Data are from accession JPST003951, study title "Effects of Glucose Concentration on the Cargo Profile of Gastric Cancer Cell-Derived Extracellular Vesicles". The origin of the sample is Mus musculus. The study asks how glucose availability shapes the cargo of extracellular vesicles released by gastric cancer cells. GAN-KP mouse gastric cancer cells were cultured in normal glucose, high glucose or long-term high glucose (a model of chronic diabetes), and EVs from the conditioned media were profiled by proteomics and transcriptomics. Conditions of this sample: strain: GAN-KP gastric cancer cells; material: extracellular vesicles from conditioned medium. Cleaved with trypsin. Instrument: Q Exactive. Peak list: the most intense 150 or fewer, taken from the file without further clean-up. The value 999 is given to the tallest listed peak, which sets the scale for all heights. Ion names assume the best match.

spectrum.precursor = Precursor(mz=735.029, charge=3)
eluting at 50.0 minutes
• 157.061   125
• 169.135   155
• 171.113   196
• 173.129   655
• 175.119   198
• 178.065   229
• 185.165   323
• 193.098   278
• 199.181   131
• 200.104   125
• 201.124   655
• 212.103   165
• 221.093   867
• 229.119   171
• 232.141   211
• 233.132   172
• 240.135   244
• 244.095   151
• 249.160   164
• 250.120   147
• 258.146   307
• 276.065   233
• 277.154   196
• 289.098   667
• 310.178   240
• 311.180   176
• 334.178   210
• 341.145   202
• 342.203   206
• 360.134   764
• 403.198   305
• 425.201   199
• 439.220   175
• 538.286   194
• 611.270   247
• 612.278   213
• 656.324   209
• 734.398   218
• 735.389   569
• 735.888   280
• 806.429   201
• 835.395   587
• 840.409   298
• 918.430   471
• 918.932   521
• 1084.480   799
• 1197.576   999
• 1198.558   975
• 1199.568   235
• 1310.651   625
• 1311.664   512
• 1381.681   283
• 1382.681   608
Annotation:
- y3, 439.220
- y5, 611.270
- y7, 840.409
- y9, 1084.480
- y10, 1197.576
- y11, 1310.651
- y12, 1381.681
- y14^2, 835.395
- b2, 221.093
- b3, 334.178
- y2-H2O, 258.146
- b4-H2O, 403.198
- a2, 193.098
- internal ILD, 342.203
- internal C[Carbamidomethyl]QA, 360.134
- y11 M+1, 1311.664
Possible peptides: {"YGISLC[Carbamidomethyl]QAILDETKGDYEK": "near certain, 99%"}
Mods: carbamidomethylation on C6 | Theoretical neutral mass: 2202.0515 Da | Bonds covered: 10 of 18 | Source protein: Annexin A1 (Anxa1, P10107)